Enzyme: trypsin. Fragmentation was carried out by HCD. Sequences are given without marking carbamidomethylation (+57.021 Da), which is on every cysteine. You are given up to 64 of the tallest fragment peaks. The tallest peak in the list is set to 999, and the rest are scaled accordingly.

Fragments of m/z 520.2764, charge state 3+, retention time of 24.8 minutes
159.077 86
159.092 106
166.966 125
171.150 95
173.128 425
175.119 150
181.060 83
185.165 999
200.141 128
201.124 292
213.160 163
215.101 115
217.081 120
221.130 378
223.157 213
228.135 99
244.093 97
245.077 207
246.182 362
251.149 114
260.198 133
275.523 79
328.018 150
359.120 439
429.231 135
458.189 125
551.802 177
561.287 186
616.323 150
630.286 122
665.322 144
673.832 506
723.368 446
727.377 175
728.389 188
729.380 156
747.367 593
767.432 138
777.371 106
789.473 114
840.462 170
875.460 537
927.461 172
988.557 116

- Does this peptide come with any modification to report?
  No, there is none to report.

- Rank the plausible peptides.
  IVDENIKWGEEVK - high, 99%

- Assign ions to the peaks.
  imm. W	159.09
a2	185.17
int NI-CO	200.14
b2	213.16
int VD	215.10
int DE-CO	217.08
int NI	228.14
int EN	244.09
int DE	245.08
y2	246.18
int DEN	359.12
y7-H2O++	429.23
int VDEN	458.19
y9++	551.80
y5	561.29
y10++	616.32
y11-NH3++	665.32
y11++	673.83
y12++	723.37
y6	747.37
y7	875.46
y8	988.56

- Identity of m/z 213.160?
  The ion b2 accounts for m/z 213.160: the first 2 residues (IV), charge 1+.

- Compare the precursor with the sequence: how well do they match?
  Calculation gives m/z 520.2752, hence an error of +2.2 ppm.